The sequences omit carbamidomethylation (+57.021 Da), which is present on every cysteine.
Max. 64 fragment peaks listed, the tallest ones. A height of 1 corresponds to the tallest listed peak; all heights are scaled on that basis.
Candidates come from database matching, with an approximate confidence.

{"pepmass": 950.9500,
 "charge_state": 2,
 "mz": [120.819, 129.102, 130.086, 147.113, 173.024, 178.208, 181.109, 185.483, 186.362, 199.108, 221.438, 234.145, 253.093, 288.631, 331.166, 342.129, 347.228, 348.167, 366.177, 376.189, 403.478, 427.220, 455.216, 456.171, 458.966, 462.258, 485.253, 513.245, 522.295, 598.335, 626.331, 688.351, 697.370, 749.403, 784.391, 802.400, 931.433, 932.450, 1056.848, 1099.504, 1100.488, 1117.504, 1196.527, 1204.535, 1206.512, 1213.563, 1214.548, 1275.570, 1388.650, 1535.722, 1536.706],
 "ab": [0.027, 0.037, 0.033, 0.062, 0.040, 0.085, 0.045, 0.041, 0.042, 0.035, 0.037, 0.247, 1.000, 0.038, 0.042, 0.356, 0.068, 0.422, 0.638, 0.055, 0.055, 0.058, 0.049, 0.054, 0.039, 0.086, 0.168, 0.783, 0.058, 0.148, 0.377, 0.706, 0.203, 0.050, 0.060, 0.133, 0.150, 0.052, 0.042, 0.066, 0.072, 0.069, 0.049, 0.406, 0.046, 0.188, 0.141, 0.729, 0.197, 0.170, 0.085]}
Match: HDLFIASADENPEDISK (prob. 99%)
Formula: C82H125N21O31; Calculated monoisotopic mass: 1899.8850 Da; Mass error: +0.2 ppm; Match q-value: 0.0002; Species: Trichoplusia ni; Precursor neutral mass: 1899.885 Da
Fragment ions: b2 (253.093), b4 (513.245), y12 (1275.570), y6 (688.351), b3 (366.177), b3-H2O (348.167), y11 (1204.535), b5 (626.331), int(PED) (342.129), y2 (234.145), b6 (697.370), y13 (1388.650), b11 (1213.563), y14 (1535.722), a4 (485.253), y8 (931.433), a5 (598.335), y7 (802.400), y4 (462.258), y10-NH3 (1100.488), y10 (1117.504), y3 (347.228), b10 (1099.504), y1 (147.113), b7 (784.391), int(DLF) (376.189), int(DENP) (456.171), int(PEDI) (455.216), b11-NH3 (1196.527), y1-H2O (129.102), y1-NH3 (130.086)

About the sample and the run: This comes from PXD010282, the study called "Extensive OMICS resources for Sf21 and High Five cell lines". The study's record names Spodoptera frugiperda and Trichoplusia ni. Protease used: trypsin. Fragment peaks have been charge-reduced to 1+ wherever their charge could be determined.